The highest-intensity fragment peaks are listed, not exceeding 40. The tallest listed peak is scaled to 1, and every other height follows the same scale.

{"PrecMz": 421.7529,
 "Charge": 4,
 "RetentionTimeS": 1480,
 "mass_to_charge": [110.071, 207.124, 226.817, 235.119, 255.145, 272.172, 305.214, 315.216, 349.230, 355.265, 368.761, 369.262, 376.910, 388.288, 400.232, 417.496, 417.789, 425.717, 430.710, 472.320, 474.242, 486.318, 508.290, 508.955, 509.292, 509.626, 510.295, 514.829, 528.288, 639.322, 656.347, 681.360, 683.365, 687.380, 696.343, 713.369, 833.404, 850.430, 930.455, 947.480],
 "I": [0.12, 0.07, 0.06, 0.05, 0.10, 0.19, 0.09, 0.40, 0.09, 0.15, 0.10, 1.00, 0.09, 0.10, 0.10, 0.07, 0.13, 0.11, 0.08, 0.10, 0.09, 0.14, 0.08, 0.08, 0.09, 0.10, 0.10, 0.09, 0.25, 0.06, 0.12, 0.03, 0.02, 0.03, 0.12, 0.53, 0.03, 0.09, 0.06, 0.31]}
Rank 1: (+304.21)-K(+304.21)PHGQQQPR
Match confidence: very high
Next best: none in contention
Chemical formula: C61[13C]14H124N20[15N]4O19; Monoisotopic mass: 1682.9826 Da; Mass error: -0.0 ppm; Explained intensity: 70%; Bonds covered: 7 of 8; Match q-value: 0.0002; Precursor neutral mass: 1682.982 Da; Residues whose order the peaks leave open: P8-R9
Annotated peaks: 272.172 [y2] | 400.232 [y3] | 528.288 [y4] | 656.347 [y5] | 713.369 [y6] | 850.430 [y7] | 425.717 [y7++] | 947.480 [y8] | 474.242 [y8++] | 369.262 [b1++] | 417.789 [b2++] | 486.318 [b3++] | 514.829 [b4++] | 255.145 [y2-NH3] | 639.322 [y5-NH3] | 696.343 [y6-NH3] | 833.404 [y7-NH3] | 930.455 [y8-NH3] | 417.496 [prec-NH3++++] | 207.124 [internal PH-CO] | 235.119 [internal PH] | 110.071 [imm H] | 305.214 [tag ion]

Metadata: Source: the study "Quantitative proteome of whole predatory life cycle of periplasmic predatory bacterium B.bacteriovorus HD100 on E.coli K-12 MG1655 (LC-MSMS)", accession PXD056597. The sample was prepared from Bdellovibrio bacteriovorus HD100. Cleaved with trypsin. The experiment used Orbitrap Fusion Lumos as its mass spectrometer.